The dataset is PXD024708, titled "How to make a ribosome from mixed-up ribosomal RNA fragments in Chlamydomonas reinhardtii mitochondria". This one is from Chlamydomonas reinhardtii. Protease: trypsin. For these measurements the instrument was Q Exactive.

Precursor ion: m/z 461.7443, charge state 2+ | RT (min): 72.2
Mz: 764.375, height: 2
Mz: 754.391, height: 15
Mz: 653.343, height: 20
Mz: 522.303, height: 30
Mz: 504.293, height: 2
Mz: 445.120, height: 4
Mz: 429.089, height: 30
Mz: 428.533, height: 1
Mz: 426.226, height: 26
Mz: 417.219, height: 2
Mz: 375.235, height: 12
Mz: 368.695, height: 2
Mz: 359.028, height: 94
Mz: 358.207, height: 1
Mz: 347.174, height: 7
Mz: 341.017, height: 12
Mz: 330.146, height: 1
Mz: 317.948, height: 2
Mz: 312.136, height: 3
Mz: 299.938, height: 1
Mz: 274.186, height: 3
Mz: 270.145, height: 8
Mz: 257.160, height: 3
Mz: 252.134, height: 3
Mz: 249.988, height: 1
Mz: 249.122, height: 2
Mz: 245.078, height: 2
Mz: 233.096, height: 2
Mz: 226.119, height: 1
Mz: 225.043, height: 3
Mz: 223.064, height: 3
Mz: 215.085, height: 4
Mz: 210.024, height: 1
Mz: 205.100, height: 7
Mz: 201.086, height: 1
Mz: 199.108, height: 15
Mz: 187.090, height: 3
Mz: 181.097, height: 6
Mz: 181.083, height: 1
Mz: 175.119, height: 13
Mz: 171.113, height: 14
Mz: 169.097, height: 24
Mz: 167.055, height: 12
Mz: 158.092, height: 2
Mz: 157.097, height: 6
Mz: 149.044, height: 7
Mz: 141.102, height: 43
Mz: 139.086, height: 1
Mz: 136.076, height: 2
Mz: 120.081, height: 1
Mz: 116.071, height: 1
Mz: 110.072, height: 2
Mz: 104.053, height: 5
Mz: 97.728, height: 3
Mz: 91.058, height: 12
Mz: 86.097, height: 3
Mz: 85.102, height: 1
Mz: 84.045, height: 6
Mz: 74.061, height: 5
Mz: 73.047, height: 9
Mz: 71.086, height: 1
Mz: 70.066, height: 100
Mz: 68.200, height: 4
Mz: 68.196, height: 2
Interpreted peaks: [(175.119, "y1"), (274.186, "y2"), (375.235, "y3"), (522.303, "y4"), (653.343, "y5"), (754.391, "y6"), (426.226, "y7^2"), (169.097, "b2"), (270.145, "b3"), (158.092, "y1-NH3"), (257.160, "y2-NH3"), (358.207, "y3-NH3"), (504.293, "y4-H2O"), (368.695, "y6-H2O^2"), (417.219, "y7-H2O^2"), (252.134, "b3-H2O"), (141.102, "a2"), (171.113, "internal PT-CO"), (181.097, "internal PT-H2O"), (199.108, "internal PT"), (205.100, "internal TM-CO"), (215.085, "internal TM-H2O"), (233.096, "internal TM"), (249.122, "internal FT"), (312.136, "internal PTM-H2O"), (330.146, "internal PTM"), (70.066, "Imm-P"), (74.061, "Imm-T"), (104.053, "Imm-M"), (120.081, "Imm-F")]
Shortlist: {"APTMFTVR": "99%"}
Chemical formula: C41H67N11O11S
Calculated mass: 921.4742 Da
Precursor error: -0.2 ppm
Bond coverage: 7 of 7
Protein: Small ribosomal subunit protein eS1 (CHLREDRAFT_168484, A8HS48)
Species: Chlamydomonas reinhardtii
Measured neutral mass: 921.474 Da
Order not fixed by the main ion series: none